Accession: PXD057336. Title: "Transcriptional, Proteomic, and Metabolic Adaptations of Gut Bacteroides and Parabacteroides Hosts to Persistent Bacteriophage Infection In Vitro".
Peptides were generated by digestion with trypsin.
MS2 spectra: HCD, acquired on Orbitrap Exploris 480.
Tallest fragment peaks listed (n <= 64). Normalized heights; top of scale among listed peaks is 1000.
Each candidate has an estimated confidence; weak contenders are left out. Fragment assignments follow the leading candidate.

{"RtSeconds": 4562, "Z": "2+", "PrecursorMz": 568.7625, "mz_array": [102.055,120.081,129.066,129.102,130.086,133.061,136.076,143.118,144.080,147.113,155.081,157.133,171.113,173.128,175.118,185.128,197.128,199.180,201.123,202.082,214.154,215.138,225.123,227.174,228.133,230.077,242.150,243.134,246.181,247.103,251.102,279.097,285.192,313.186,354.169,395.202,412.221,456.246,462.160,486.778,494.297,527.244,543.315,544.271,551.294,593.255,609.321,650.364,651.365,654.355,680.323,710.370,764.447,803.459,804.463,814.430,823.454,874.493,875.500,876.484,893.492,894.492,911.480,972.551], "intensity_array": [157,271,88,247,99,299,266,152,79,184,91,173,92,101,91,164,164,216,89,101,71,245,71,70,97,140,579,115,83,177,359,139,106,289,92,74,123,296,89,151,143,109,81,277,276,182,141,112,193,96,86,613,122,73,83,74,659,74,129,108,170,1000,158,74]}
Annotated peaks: 133.061 y1, 136.076 immonium Y, 230.077 y2-NH3, 247.103 y2, 251.102 a2, 279.097 b2, 462.160 b4-H2O, 527.244 y5-NH3, 544.271 y5, 593.255 b5
Top candidate: DYSNLPSINN
P(correct): 90%
Runners-up: none found
Chemical formula: C48H73N13O19
Error: -3.6 ppm
Bond coverage: 4 of 9
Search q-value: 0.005
Measured neutral mass: 1135.510 Da
Order not fixed by the main ion series: D1-Y2, S3-L5, P6-I8
Looks chimeric with: AGIALTDTFVK/2 at m/z 568.32, with 129.066 b2, 147.113 y1, 242.150 b3, 246.181 y2, 313.186 b4, 494.297 y4, 609.321 y5, 710.370 y6, 823.454 y7, 894.492 y8